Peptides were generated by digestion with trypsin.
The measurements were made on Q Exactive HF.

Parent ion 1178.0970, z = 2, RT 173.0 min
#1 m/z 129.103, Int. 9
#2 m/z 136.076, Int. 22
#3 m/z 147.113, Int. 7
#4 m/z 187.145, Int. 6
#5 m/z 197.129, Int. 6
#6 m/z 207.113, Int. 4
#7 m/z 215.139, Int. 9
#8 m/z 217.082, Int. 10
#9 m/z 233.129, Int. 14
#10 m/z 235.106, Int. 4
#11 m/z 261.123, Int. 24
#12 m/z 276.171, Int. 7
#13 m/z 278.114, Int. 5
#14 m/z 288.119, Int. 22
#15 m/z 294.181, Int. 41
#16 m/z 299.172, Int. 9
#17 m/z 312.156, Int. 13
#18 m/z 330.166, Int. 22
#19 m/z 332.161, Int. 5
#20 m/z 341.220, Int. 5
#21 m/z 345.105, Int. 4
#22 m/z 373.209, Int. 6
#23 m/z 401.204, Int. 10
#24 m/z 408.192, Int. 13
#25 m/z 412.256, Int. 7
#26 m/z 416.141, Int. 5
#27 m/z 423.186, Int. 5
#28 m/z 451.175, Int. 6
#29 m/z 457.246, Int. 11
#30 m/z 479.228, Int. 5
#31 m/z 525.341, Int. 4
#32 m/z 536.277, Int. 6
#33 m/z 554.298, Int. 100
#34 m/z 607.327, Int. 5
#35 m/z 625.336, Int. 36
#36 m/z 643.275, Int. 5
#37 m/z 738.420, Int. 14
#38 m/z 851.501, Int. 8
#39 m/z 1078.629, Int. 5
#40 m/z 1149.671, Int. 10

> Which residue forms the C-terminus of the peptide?
Lysine, written K.

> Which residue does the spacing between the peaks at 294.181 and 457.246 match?
Delta = 163.065; match: tyrosine (Y) (residue mass 163.063).

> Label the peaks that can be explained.
m/z 147.113: y1 +K
m/z 294.181: y2 +F
m/z 457.246: y3 +Y
m/z 554.298: y4 +P
m/z 625.336: y5 +A
m/z 738.420: y6 +L
m/z 851.501: y7 +L
m/z 1078.629: y9 +NL
m/z 1149.671: y10 +A
m/z 215.139: b2 +IT
m/z 330.166: b3 +D
m/z 401.204: b4 +A
m/z 129.103: y1-H2O
m/z 276.171: y2-H2O
m/z 197.129: b2-H2O
m/z 312.156: b3-H2O
m/z 187.145: a2
m/z 373.209: a4
m/z 207.113: int AY-CO
m/z 217.082: int TD
m/z 233.129: int PY-CO
m/z 235.106: int AY
m/z 261.123: int PY
m/z 278.114: int YN
m/z 288.119: int TDA
m/z 299.172: int ANI
m/z 332.161: int APY
m/z 341.220: int NLL
m/z 345.105: int NDD
m/z 408.192: int PYF
m/z 412.256: int IANL
m/z 416.141: int NDDA
m/z 479.228: int APYF
m/z 136.076: Y immonium

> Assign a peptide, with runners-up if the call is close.
  ITDAYNDDANIANLLLAPYFK - 99%